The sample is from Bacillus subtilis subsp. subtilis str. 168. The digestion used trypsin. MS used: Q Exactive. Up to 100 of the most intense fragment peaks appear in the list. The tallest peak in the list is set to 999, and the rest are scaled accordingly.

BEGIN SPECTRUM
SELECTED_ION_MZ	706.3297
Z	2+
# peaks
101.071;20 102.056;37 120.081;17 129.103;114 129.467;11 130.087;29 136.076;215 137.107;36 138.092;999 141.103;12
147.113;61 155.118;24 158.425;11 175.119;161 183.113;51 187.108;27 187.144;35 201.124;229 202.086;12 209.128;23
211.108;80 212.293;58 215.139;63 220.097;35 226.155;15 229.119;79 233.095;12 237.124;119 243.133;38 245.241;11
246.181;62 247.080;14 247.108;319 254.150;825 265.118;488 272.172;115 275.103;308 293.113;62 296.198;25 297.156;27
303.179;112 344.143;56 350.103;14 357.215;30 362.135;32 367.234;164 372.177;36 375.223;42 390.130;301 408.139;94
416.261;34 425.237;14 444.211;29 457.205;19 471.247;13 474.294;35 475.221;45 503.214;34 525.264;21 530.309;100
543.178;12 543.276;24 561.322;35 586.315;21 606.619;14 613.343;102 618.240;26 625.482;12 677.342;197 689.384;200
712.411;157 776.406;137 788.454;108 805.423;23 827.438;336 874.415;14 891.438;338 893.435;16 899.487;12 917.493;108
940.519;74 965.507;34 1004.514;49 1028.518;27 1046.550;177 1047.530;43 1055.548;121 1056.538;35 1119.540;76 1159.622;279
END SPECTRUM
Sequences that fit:
* EYDIDVM(ox)NLQR	confident, 99%
Modified residues: oxidation on M7; Molecular formula: C59H94N16O22S; Calculated mass: 1410.6449 Da; Mass error: -0.1 ppm; Cleavages seen: 9 of 10; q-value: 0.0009; Protein match: NADH dehydrogenase (ahpF, P42974); Protein positions: 275-285; Observed mass: 1410.645 Da
Peak assignments: Q immonium (101.071), a1 (102.056), Y immonium (136.076), y1 (175.119), a2 (265.118), b2-H2O (275.103), b2 (293.113), y2 (303.179), int(DID) (344.143), int(DVM(ox)) (362.135), b3-H2O (390.130), b3 (408.139), y3 (416.261), int(IDVM(ox)) (475.221), b4-H2O (503.214), y4 (530.309), y5-CH4SO (613.343), b5-H2O (618.240), y5 (677.342), y6-CH4SO (712.411), y6 (776.406), y7-CH4SO (827.438), y7-NH3 (874.415), y7 (891.438), y8-CH4SO (940.519), y8 (1004.514), y9-CH4SO (1055.548), y9 (1119.540)